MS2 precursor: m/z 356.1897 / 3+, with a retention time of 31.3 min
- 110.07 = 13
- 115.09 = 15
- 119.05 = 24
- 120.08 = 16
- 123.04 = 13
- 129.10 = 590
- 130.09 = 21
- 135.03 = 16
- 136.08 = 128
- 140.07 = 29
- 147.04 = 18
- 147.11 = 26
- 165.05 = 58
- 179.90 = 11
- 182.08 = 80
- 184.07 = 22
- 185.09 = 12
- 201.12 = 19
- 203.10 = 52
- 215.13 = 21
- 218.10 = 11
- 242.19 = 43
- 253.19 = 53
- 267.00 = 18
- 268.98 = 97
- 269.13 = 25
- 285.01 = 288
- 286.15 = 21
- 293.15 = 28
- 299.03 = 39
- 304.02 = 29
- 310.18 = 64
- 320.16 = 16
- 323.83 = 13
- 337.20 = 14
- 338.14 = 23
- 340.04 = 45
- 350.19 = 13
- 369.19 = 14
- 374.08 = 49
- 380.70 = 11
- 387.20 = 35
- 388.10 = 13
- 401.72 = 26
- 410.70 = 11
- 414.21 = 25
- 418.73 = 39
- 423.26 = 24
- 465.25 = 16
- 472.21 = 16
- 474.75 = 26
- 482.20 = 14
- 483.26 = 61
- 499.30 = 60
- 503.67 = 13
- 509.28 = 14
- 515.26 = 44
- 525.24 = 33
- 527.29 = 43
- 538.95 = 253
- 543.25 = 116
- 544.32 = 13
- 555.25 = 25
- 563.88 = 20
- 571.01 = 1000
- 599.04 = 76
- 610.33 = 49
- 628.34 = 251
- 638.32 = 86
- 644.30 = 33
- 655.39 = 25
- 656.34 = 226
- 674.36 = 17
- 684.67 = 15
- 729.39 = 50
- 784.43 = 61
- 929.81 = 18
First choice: TEREGALKY 0.90
Mods: none | Chemical formula: C46H75N13O16 | Calculated monoisotopic mass: 1065.5455 Da | Share of listed intensity explained: 13% | Cleavages seen: 6 of 8 | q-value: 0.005 | Source protein: Arf-GAP with dual PH domain-containing protein 1 (ADAP1, O75689) | Position in protein: 154-162 | Protein's organism: Homo sapiens | Residues whose order the peaks leave open: E4-A6
Fragment annotation: 136.08 = immonium Y, 182.08 = y_1+, 203.10 = a_2+, 293.15 = y_2-NH3+, 310.18 = y_2+, 350.19 = precursor-H2O+++, 369.19 = b_3-H2O+, 387.20 = b_3+, 418.73 = y_7++, 423.26 = y_3+, 474.75 = y_8-NH3++, 483.26 = y_8++, 555.25 = b_5-H2O+, 644.30 = b_6+

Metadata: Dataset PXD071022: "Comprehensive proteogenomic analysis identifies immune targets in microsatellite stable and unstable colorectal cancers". This sample is of Homo sapiens origin. Recorded for this sample: material: primary tumor tissue (sigmoid colon); clinical group: colon adenocarcinoma; extract: HLA class I peptides (W6/32 immunoprecipitation). No protease step here; the peptides were measured undigested. The data come from Orbitrap Ascend.